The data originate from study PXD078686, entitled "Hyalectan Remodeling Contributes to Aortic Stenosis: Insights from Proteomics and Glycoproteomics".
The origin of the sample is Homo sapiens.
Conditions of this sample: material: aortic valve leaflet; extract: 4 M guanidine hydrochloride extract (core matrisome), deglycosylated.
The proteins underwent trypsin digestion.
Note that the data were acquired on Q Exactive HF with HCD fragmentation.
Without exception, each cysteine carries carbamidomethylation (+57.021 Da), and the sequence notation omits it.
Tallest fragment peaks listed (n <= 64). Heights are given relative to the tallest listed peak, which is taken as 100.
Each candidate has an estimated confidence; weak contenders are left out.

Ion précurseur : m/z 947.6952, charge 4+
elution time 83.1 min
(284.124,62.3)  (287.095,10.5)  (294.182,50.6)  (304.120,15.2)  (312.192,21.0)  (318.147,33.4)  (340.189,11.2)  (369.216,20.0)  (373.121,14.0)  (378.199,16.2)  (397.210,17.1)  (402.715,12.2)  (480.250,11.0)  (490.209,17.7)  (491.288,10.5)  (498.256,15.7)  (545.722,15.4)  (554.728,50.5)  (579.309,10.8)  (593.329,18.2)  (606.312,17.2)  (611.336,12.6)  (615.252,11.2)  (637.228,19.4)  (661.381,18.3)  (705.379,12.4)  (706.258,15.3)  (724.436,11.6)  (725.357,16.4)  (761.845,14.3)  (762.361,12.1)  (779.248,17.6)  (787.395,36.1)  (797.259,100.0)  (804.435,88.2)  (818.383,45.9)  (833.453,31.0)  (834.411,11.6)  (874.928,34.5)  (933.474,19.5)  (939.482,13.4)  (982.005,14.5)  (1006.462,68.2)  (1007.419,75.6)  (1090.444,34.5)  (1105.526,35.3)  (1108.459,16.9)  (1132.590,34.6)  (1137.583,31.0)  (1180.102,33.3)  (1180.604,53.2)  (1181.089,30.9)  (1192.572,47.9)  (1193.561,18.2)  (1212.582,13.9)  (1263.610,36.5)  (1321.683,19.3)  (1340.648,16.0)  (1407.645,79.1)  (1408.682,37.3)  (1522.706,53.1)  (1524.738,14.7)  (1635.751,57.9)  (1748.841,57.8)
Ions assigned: 797.259 is b6, 1407.645 is y14, 1006.462 is y9, 284.124 is internal PAD, 1635.751 is y16, 1748.841 is y17, 1180.604 is y23²⁺ isotope, 1522.706 is y15, 294.182 is internal PIT-H2O, 1192.572 is y11, 818.383 is y16²⁺, 1263.610 is y12, 1105.526 is y10, 874.928 is y17²⁺, 1090.444 is b9-H2O, 1180.102 is y23²⁺, 312.192 is internal PIT, 637.228 is b5, 779.248 is b6-H2O, 397.210 is internal PADI, 1108.459 is b9, 725.357 is y6, 1340.648 is y26²⁺, 498.256 is internal PADIT, 982.005 is y19²⁺, 761.845 is y15²⁺, 373.121 is b3
Ranking:
#1 CPDYTCPITFSSPADITILLDGSASVGSHNFDTTK (fairly confident)
Chemical formula: C164H251N41O58S2 | Cleavages seen: 15 of 34 | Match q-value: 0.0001 | Source protein: Collagen alpha-1(VI) chain (COL6A1, P12109) | Location: 815-849 | Order not shown by the fragments: C1-D3, Y4-T5, P7-T9, F10-S12, P13-I16, T17-I18, G22-S23, G27-H29, N30-K35